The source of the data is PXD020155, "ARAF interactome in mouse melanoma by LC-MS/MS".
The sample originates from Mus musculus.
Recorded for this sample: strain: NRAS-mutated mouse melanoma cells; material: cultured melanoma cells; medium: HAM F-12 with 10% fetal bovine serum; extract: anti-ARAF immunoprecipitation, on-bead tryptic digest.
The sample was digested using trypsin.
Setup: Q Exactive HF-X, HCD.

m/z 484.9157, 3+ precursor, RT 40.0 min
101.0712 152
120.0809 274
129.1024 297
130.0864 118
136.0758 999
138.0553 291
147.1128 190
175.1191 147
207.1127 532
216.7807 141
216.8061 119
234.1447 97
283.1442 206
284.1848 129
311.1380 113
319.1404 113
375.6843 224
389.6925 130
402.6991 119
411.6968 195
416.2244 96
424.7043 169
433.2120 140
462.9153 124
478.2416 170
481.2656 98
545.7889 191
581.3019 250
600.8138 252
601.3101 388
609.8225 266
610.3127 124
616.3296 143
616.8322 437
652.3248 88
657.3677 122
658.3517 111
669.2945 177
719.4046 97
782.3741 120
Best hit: AYQEELSRELSK
Confidence: 99%
Formula: C62H101N17O23
Monoisotopic mass: 1451.7256 Da
Protein match: TRIO and F-actin-binding protein (Triobp, Q99KW3)
Stretches of unproven order: A1-Y2, E5-L6, S7-L10
Assignments: y_1 147.1128; y_2 234.1447; y_6 719.4046; y_8 2+ 481.2656; y_9 2+ 545.7889; y_10 2+ 609.8225; b_10 2+ 610.3127; y_1-H2O 129.1024; y_1-NH3 130.0864; y_10-H2O 2+ 600.8138; y_10-NH3 2+ 601.3101; a_2 207.1127; Imm-Q 101.0712; Imm-Y 136.0758